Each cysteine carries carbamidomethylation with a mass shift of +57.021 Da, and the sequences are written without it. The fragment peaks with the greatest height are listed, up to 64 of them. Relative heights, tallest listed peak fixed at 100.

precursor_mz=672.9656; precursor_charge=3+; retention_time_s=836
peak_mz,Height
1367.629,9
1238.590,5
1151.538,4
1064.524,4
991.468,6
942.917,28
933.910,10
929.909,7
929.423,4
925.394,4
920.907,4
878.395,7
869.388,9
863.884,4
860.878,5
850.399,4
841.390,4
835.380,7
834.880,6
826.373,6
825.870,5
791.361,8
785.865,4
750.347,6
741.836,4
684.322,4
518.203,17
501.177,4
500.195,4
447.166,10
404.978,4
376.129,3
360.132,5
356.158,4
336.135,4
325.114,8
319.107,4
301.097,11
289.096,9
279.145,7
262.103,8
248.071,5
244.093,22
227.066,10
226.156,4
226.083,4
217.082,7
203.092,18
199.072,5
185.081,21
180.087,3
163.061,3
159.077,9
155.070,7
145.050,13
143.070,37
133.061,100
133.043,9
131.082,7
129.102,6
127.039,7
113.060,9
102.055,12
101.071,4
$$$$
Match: ASCQAPKTFKSCSQSSEN
Reliability: confident, 99%
Lower-ranked matches: none in contention
Chemical formula: C80H129N25O32S2
Theoretical neutral mass: 2015.8677 Da
Backbone bonds with an ion: 9 of 17
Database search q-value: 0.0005
Organism: Homo sapiens
Residues the ladder does not order: A1-S2, P6-F9, K10-Q14
Labelled peaks: y1 (133.06), b17(2+) (942.92), y2-H2O (244.09), b5 (518.20), imm E (102.06), b3-H2O (301.10), b17-H2O(2+) (933.91), b4 (447.17), int(CQ) (289.10), b2 (159.08), imm C(cam) (133.04), b16-H2O(2+) (869.39), b14(2+) (791.36), y2 (262.10), a2 (131.08), b15(2+) 13C (835.38), b16(2+) (878.40), y16(2+) (929.91), int(SE) (217.08), b15(2+) (834.88), b15-H2O(2+) 13C (826.37), y13(2+) (750.35), b9 (991.47), int(SC) (248.07), int(SE-H2O) (199.07), int(CQA) (360.13), b15-H2O(2+) (825.87), int(PK) (226.16), b5-NH3 (501.18), y13-NH3(2+) (741.84), imm Q (101.07), y16-H2O(2+) (920.91), y14(2+) (785.87), b5-H2O (500.20), b3 (319.11), int(SCQ) (376.13)

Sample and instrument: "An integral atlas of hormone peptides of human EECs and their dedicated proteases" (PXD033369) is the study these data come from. The sample under study is from Homo sapiens. Conditions of this sample: genotype: wild type. No digest: the peptides were measured without adding a protease. Tandem mass spectra were obtained on Orbitrap Exploris 480.